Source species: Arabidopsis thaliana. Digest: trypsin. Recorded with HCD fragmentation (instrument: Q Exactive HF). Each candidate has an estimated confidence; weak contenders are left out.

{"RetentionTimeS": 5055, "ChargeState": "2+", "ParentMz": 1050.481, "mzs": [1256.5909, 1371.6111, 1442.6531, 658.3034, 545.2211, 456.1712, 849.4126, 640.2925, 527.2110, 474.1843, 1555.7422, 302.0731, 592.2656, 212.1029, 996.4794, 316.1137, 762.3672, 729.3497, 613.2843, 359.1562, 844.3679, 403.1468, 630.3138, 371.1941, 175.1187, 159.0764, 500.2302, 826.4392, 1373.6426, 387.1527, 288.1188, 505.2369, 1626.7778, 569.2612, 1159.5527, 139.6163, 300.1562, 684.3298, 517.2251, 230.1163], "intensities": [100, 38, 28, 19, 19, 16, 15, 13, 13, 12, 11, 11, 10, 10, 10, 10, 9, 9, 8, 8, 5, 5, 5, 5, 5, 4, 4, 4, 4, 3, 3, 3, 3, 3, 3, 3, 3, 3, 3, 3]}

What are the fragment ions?
175.1187,y1
505.2369,y4
592.2656,y5
762.3672,y7
849.4126,y8
996.4794,y9
1159.5527,y10
1256.5909,y11
1371.6111,y12
1442.6531,y13
1555.7422,y14
1626.7778,y15
159.0764,b2
230.1163,b3
359.1562,b4
474.1843,b5
545.2211,b6
658.3034,b7
729.3497,b8
844.3679,b9
212.1029,b3-H2O
456.1712,b5-H2O
527.2110,b6-H2O
640.2925,b7-H2O
517.2251,a6
630.3138,a7
288.1188,internal-SAE
300.1562,internal-DAL
316.1137,internal-AED
371.1941,internal-DALA
387.1527,internal-AEDA
403.1468,internal-SAED

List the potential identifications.
#1 ASAEDALADPYFSGLSNSER (99%)

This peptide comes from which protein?
Mitogen-activated protein kinase 8 (MPK8, Q9LM33), residues 384 to 403; the same sequence is also encoded elsewhere (other genes: 3).

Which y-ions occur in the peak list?
y1, y4, y5, y7, y8, y9, y10, y11, y12, y13, y14 and y15.

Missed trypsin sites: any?
Missed cleavages: none.